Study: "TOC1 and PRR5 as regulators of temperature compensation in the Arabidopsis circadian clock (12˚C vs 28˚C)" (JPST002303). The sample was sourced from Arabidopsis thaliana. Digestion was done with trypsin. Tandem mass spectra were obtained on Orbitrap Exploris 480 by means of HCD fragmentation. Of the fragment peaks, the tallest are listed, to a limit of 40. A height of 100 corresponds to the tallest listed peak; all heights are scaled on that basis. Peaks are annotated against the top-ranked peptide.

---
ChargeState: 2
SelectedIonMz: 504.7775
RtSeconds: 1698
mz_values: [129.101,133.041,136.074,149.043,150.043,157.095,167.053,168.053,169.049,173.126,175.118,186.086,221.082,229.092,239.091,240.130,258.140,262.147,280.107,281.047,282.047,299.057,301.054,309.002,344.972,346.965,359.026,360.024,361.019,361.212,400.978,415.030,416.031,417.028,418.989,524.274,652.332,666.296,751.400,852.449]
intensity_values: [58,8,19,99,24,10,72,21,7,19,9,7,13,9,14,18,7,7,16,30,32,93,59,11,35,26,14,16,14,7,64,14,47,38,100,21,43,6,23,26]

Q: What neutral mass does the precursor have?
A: In daltons, 1007.540, from (m/z − 1.00728) × 2.

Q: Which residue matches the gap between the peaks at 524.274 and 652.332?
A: Gap of 128.058 observed, consistent with residue mass 128.059 for glutamine (Q).

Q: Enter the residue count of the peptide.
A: Number of residues: 9.

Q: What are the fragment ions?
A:
| m/z | ion |
|---|---|
| 175.12 | y1 +R |
| 262.15 | y2 +S |
| 361.21 | y3 +V |
| 524.27 | y4 +Y |
| 652.33 | y5 +Q |
| 751.40 | y6 +V |
| 852.45 | y7 +T |
| 157.10 | b2 +GV |
| 258.14 | b3 +T |
| 240.13 | b3-H2O |
| 129.10 | a2 |
| 136.07 | Y immonium |

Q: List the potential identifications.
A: GVTVQYVSR
Confidence: very high, 99%

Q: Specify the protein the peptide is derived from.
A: Peroxidase 1 (PER1, P0DI10), residues 44 to 52; the same sequence is also encoded elsewhere (other genes: 2).

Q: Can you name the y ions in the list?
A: y1, y2, y3, y4, y5, y6 and y7.

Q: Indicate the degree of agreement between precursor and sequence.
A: The error is +0.4 ppm, given a calculated m/z of 504.7773.

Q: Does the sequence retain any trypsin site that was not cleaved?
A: It has none.